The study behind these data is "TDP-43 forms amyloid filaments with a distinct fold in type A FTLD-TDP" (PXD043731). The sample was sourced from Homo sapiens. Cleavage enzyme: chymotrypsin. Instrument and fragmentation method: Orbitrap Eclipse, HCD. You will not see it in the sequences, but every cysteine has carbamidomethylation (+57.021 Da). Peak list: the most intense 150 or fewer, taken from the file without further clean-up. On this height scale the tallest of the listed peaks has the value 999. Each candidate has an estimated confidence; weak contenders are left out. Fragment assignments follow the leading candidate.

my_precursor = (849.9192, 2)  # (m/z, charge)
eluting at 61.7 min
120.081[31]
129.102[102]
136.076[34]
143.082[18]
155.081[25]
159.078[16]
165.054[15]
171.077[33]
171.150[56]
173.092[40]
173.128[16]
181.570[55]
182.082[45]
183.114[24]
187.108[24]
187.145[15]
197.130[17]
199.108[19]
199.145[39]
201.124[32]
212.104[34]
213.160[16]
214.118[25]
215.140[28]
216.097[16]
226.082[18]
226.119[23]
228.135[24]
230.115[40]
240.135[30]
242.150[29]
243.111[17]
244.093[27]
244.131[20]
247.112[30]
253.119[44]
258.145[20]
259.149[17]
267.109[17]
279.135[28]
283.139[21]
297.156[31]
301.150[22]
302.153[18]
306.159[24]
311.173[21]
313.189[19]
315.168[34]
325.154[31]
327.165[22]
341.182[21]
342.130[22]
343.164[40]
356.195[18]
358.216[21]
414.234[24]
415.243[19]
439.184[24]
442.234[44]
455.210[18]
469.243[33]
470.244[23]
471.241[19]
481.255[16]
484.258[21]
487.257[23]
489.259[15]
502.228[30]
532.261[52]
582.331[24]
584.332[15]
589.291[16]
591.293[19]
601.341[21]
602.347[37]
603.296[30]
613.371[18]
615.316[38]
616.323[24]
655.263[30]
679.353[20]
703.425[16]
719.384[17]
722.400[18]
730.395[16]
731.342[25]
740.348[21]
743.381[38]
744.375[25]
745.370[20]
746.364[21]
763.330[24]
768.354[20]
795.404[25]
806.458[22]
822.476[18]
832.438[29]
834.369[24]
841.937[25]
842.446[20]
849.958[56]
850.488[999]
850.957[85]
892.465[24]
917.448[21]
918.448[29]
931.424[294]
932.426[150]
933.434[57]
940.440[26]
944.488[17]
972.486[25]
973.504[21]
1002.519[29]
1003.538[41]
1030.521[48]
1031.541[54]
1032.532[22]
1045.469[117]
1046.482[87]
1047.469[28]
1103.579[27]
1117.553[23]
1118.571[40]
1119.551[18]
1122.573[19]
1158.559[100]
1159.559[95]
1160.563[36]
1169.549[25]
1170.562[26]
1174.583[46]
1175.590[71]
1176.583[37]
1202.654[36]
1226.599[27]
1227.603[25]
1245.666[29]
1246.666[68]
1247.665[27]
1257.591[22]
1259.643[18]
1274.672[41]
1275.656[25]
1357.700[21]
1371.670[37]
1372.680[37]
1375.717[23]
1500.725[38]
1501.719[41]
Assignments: [(171.150, "a2+"), (199.145, "b2+"), (244.093, "int. EGG"), (306.159, "y2+"), (343.164, "int. VEGG"), (442.234, "b5+"), (532.261, "y4+"), (603.296, "y5+"), (763.330, "y6+"), (834.369, "y7+"), (931.424, "y8+"), (932.426, "y8+ 13C"), (933.434, "y8+ 13C2"), (1045.469, "y9+"), (1158.559, "y10+"), (1159.559, "y10+ 13C"), (1160.563, "y10+ 13C2"), (1371.670, "y13+"), (1372.680, "y13+ 13C"), (1500.725, "y14+"), (1501.719, "y14+ 13C")]
Top candidate: VVEGGVLNPACAPEMR
Confidence in the match: very strong
PTMs: only the fixed ones; Elemental formula: C71H119N21O23S2; Calculated monoisotopic mass: 1697.8229 Da; From protein: Ubiquitin thioesterase OTU1 (YOD1, Q5VVQ6); Organism: Homo sapiens; Precursor neutral mass: 1697.824 Da